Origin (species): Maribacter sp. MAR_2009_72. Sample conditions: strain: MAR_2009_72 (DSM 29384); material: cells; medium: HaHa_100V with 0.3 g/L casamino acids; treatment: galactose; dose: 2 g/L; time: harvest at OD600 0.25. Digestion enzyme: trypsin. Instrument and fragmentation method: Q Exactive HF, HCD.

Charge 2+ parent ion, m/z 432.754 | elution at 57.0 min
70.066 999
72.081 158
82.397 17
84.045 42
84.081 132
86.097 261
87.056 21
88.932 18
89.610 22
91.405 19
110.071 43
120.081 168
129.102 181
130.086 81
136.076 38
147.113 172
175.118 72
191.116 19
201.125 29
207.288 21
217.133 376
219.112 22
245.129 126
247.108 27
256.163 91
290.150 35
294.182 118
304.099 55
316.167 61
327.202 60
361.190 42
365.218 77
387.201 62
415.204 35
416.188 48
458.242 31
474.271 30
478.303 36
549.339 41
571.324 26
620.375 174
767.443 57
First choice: PFAALAFK
Est. probability: 99%
Intensity explained: 81%
Backbone bonds with an ion: 7 of 7
Neutral mass: 863.493 Da
Termini: one end was not made by the enzyme
Fragment annotation:
147.113	y1
294.182	y2
365.218	y3
478.303	y4
549.339	y5
620.375	y6
767.443	y7
245.129	b2
316.167	b3
387.201	b4
571.324	b6
129.102	y1-H2O
130.086	y1-NH3
217.133	a2
191.116	internal FA-CO
219.112	internal FA
256.163	internal AAL
290.150	internal FAA
327.202	internal AALA
70.066	immonium P
84.081	immonium K-NH3
86.097	immonium L/I
120.081	immonium F